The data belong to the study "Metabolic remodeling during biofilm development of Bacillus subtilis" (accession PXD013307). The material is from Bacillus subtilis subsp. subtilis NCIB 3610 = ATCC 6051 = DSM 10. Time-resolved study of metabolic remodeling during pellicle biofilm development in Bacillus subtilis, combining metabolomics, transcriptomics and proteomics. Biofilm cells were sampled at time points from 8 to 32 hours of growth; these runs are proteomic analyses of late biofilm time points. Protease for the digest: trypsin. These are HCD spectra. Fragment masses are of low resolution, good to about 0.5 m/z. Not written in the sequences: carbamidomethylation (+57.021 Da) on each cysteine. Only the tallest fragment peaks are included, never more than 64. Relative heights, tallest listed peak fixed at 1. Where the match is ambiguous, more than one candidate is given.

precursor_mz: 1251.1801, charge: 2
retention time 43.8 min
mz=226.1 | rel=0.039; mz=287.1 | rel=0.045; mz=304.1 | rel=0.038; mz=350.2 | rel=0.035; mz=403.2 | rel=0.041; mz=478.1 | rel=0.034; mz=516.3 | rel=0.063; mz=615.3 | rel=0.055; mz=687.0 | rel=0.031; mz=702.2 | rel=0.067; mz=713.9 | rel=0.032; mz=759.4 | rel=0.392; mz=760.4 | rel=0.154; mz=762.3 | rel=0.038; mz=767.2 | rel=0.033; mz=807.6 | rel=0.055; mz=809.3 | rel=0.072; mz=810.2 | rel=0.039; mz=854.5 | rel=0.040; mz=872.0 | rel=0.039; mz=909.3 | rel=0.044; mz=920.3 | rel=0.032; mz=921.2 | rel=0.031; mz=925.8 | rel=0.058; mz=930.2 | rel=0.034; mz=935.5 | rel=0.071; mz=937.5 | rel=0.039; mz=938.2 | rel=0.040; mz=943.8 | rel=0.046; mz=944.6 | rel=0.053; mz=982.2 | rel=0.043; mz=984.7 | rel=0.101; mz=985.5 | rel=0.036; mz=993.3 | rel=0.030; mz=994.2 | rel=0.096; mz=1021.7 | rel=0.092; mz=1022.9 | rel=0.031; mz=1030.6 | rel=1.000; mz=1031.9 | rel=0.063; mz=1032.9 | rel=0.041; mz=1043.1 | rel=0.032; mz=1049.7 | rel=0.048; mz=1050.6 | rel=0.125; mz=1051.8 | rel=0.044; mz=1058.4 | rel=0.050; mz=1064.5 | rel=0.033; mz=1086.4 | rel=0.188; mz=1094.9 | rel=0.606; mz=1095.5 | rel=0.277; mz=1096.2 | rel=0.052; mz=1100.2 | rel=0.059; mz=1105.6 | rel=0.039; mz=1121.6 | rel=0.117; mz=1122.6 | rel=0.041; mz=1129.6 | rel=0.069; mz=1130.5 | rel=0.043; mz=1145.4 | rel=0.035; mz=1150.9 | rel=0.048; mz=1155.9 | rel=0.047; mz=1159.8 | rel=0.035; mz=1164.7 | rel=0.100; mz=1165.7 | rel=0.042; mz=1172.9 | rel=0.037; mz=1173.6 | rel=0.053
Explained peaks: y19++ 1030.6; y20++ 1094.9; y7+ 759.4; y7+ iso1 760.4; b9+ 1050.6; b10+ 1121.6; y11+ 1129.6; y4+ 516.3; y5+ 615.3; y2-NH3+ 287.1; y11+ iso1 1130.5; y3+ 403.2; b10+ iso1 1122.6; b8+ 937.5; y2+ 304.1
Best match: ALEEPIRQIAHNAGLEGSVIVER
Chance of being right: 99%
Modified residues: none
Molecular formula: C108H181N33O35
Theoretical neutral mass: 2500.3398 Da
Intensity explained: 51%
Cleavages seen: 11 of 22
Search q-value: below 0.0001
Source protein: Chaperonin GroEL (groEL, P28598)
Protein positions: 443-465
Organism: Bacillus subtilis
Measured neutral mass: 2500.346 Da